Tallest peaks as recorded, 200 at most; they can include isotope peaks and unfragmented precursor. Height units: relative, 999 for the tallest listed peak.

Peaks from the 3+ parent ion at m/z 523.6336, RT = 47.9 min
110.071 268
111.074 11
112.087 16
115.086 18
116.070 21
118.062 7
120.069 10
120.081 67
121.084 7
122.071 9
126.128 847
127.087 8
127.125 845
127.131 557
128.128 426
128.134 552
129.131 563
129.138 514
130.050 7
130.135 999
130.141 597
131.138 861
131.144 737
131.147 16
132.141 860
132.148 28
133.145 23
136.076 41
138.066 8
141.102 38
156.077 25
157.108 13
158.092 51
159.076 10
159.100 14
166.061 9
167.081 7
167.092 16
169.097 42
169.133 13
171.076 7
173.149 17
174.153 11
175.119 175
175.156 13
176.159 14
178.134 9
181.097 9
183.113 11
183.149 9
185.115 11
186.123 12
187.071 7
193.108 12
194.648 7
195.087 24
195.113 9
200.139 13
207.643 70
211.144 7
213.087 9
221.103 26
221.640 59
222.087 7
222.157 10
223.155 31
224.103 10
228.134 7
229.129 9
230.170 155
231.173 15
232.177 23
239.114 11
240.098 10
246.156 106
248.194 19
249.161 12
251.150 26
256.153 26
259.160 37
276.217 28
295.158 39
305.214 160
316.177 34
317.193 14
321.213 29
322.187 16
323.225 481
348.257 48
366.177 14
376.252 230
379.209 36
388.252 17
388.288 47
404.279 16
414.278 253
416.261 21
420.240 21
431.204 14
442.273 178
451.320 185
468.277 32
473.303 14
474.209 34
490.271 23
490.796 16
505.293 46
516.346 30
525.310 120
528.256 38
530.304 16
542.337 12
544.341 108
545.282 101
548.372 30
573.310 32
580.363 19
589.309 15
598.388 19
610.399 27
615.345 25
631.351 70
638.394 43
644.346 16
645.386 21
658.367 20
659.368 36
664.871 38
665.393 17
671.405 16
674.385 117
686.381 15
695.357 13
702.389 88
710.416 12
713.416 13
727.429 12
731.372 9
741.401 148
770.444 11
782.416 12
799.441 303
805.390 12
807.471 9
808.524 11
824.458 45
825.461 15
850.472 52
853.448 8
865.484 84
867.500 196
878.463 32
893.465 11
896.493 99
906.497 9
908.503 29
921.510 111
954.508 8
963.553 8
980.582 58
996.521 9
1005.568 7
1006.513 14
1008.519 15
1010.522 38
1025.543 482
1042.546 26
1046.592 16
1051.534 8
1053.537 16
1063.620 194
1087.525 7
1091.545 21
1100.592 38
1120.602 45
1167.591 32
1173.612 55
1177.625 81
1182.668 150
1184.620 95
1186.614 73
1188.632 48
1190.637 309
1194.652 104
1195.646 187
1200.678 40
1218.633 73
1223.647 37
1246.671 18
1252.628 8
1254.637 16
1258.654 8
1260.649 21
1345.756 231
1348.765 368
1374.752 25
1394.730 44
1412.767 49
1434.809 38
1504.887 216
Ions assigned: 175.119 y1, 246.156 y2, 317.193 y3, 159.100 y3 2+, 416.261 y4, 530.304 y5, 631.351 y6, 316.177 y6 2+, 702.389 y7, 799.441 y8, 896.493 y9, 1025.543 y10, 376.252 b1, 473.303 b2, 544.341 b3, 157.108 y1-H2O, 158.092 y1-NH3, 229.129 y2-NH3, 782.416 y8-NH3, 1008.519 y10-NH3, 348.257 a1, 516.346 a3, 112.087 immonium R-NH3, 305.214 cleaved tag, 126.128 reporter, 127.125 reporter, 127.131 reporter, 128.128 reporter, 128.134 reporter, 129.131 reporter, 129.138 reporter, 130.135 reporter, 130.141 reporter, 131.138 reporter, 131.144 reporter, 131.147 reporter, 132.141 reporter, 132.148 reporter, 133.145 reporter
Rank 1: (tmtpro)-APAEPPATNVAAR
Confidence in the match: very likely, 90%
Modified residues: a TMTpro tag on the N-terminus | Elemental formula: C62[13C]7H114N18[15N]2O21 | Precursor mass error: +9.3 ppm | Share of listed intensity explained: 59% | Backbone bonds with an ion: 12 of 12 | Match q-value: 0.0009 | Order taken from the database: none

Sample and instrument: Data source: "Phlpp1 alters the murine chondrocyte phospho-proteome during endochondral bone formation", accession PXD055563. The sample was obtained from Mus musculus. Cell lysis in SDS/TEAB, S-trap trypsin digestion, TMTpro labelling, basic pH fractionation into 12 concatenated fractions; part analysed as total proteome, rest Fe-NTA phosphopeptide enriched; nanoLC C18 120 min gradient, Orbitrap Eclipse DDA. Sample details: material: chondrocytes; extract: total protein (unenriched); fraction: 06. Enzymatic digestion was performed using trypsin.